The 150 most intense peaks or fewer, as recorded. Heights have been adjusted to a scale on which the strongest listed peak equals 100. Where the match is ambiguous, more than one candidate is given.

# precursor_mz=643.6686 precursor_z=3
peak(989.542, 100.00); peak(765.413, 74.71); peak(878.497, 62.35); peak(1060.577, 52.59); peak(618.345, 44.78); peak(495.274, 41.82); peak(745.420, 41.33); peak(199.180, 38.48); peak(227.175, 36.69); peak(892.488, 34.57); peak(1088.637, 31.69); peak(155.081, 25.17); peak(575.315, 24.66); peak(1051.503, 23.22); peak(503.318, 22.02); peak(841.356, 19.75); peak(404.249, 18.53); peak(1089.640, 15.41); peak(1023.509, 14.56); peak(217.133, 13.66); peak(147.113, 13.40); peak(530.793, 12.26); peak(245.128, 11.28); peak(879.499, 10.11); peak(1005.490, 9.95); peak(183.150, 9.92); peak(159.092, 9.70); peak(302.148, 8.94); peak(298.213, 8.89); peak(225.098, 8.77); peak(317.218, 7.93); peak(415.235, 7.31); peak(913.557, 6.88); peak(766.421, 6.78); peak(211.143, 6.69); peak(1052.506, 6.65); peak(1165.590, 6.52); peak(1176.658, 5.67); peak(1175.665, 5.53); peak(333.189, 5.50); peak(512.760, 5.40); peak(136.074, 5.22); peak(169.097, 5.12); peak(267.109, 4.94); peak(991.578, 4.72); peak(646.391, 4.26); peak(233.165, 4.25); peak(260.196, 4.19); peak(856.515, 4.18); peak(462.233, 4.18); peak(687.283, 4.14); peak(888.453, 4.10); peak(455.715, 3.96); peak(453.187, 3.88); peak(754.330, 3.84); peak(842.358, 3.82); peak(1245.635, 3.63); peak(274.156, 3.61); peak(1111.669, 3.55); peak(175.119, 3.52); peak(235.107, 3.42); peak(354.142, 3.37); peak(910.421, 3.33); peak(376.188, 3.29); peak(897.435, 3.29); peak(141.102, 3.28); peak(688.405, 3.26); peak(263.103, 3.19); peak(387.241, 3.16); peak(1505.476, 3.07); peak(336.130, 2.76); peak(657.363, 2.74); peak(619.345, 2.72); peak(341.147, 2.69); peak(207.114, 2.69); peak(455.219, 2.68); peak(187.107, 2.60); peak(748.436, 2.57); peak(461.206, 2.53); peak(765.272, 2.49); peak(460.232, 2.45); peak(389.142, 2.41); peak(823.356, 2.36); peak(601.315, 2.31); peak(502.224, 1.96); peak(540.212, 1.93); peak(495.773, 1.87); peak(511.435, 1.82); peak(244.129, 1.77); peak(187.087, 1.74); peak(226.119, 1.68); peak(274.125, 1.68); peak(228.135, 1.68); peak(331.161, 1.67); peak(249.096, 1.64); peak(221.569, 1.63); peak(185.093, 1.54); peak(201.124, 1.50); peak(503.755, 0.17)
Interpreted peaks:
147.11  y1+ +K
260.20  y2+ +I
317.22  y3+ +G
404.25  y4+ +S
503.32  y5+ +V
618.35  y6+ +D
765.41  y7+ +F
878.50  y8+ +L
991.58  y9+ +I
1088.64  y10+ +P
1175.67  y11+ +S
155.08  b2+ +GP
302.15  b3+ +F
754.33  b6+ +WEH
841.36  b7+ +S
1051.50  b9+ +PI
601.32  y6-NH3+
823.36  b7-H2O+
274.16  a3+
1023.51  a9+
336.13  internal-EHS-H2O
354.14  internal-EHS
376.19  internal-LFD
453.19  internal-WEH
159.09  imm. W
619.35  y6+ 13C
766.42  y7+ 13C
842.36  b7+ 13C
879.50  y8+ 13C
1052.51  b9+ 13C
1089.64  y10+ 13C
1176.66  y11+ 13C
Ranked matches:
1. GPFWEHSPILFDVSGIK, probability 99%
Monoisotopic mass: 1927.9832 Da; Share of listed intensity explained: 43%; Backbone bonds with an ion: 13 of 16; Protein match: Serine/threonine-protein phosphatase 2A activator (SMACR_03446, A0A8S8ZVF7); Protein's organism: Sordaria macrospora; Precursor neutral mass: 1927.984 Da
Likely co-fragmented peptide: TAAFAWSPGANPLLVTGTR, charge 3, m/z 644.01; its peaks: y1+ 175.12, b3+ 244.13, y3+ 333.19, b5+ 462.23, y6+ 646.39

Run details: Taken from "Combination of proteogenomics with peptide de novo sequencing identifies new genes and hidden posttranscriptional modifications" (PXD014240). The sample analysed here came from Sordaria macrospora. Recorded for this sample: strain: R19027 (wild type); genotype: wild type; genome: PRJNA391581; material: mycelium; time: 7 days; medium: BMM liquid medium; method: trypsin digestion, pH 8. The enzyme used for digestion was trypsin.